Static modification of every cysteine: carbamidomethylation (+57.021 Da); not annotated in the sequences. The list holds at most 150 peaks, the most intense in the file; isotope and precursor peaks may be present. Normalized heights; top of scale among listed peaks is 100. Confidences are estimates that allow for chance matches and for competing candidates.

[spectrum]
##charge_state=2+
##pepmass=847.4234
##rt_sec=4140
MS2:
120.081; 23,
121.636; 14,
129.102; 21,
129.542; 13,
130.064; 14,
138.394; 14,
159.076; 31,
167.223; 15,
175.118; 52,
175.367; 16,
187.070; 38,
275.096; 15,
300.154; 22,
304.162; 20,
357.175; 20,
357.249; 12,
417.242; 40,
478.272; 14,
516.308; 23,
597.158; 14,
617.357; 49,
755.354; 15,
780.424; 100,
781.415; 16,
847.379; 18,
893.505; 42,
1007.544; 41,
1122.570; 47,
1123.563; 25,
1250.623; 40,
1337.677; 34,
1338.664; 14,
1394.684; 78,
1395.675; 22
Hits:
1. DALGSQDNLYTVIER - high
PTMs: none | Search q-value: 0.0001 | Taxon: Aspergillus brasiliensis | Precursor neutral mass: 1692.832 Da
Peaks accounted for:
| m/z | ion |
|---|---|
| 159.076 | a2 |
| 175.118 | y1 |
| 187.070 | b2 |
| 300.154 | b3 |
| 304.162 | y2 |
| 357.175 | b4 |
| 417.242 | y3 |
| 516.308 | y4 |
| 617.357 | y5 |
| 780.424 | y6 |
| 893.505 | y7 |
| 1007.544 | y8 |
| 1122.570 | y9 |
| 1250.623 | y10 |
| 1337.677 | y11 |
| 1394.684 | y12 |

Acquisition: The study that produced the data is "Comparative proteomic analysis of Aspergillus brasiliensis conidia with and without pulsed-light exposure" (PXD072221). The sample analysed here came from Aspergillus brasiliensis CBS 101740. Digest: trypsin. Run on Q Exactive HF.